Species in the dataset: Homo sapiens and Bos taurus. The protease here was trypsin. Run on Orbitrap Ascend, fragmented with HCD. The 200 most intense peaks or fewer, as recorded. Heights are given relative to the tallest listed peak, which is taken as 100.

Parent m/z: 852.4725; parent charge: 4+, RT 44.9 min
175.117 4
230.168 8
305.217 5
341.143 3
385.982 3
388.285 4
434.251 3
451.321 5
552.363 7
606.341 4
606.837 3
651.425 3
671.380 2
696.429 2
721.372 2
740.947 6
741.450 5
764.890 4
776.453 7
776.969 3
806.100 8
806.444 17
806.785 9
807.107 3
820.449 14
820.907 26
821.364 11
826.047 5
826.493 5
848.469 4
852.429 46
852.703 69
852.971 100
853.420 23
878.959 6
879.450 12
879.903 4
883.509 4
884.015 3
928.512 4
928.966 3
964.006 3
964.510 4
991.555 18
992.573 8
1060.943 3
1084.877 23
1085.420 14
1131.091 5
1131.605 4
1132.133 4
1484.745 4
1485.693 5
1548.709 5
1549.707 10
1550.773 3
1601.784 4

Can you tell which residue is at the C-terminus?
K, that is, lysine.

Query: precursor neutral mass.
3405.861 Da; that is (m/z − 1.00728) times 4.

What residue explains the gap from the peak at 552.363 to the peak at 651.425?
With a residue mass of 99.068, valine (V) matches the gap of 99.062.

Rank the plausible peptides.
[TMTpro]-ESK[TMTpro]EEETSIDVAGK[TMTpro]PNEVTK[TMTpro]
Estimated probability: 99%

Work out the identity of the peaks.
341.143 → internal PNE
434.251 → b1
451.321 → y1
552.363 → y2
606.341 → b5++
651.425 → y3
721.372 → b7++
740.947 → y8++
741.450 → y8++ 13C
764.890 → b8++
776.453 → y9++
806.100 → b14+++
878.959 → b10++
883.509 → y11++
884.015 → y11++ 13C
964.006 → b12++
964.510 → b12++ 13C
991.555 → y6

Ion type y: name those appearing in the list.
y1, y2, y3, y6, y8, y9 and y11.

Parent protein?
Monocarboxylate transporter 1 (SLC16A1, P53985, Homo sapiens), residues 460 to 479.

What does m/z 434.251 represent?
m/z: 434.251 | Ion: b1 | Description: the first residue (E), charge 1+

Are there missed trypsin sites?
Number missed: 1, directly after K3.